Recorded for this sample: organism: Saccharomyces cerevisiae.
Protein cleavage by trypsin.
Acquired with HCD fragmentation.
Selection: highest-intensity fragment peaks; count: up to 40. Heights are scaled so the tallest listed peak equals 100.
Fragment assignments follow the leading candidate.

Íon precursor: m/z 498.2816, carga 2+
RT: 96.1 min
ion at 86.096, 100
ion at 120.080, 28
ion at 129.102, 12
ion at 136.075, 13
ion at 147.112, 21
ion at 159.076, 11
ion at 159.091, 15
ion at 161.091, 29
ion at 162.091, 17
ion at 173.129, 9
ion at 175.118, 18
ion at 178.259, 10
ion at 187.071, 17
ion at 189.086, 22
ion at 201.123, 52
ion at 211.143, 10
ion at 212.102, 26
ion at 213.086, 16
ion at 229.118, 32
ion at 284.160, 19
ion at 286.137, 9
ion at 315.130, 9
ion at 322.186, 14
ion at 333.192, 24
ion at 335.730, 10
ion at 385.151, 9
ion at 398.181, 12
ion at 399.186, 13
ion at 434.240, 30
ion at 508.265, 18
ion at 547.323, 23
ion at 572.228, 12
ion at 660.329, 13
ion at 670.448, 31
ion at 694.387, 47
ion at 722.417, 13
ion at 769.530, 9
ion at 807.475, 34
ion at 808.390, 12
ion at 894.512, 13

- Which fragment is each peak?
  {"L/I immonium": 86.096, "F immonium": 120.080, "y1-H2O": 129.102, "y1": 147.112, "W immonium": 159.091, "a2": 161.091, "int SL-CO": 173.129, "b2": 189.086, "int SL": 201.123, "b3-H2O": 284.160, "y2": 333.192, "y3": 434.240, "y4": 547.323, "y5": 694.387, "y6": 807.475, "y7": 894.512}

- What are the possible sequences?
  {"TSLFITWK": 0.99}

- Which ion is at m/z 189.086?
  The peak at m/z 189.086 comes from b2, that is, the first 2 residues (TS), charge 1+.

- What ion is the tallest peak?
  m/z 86.096 corresponds to L/I immonium, i.e. the immonium ion of leucine or isoleucine.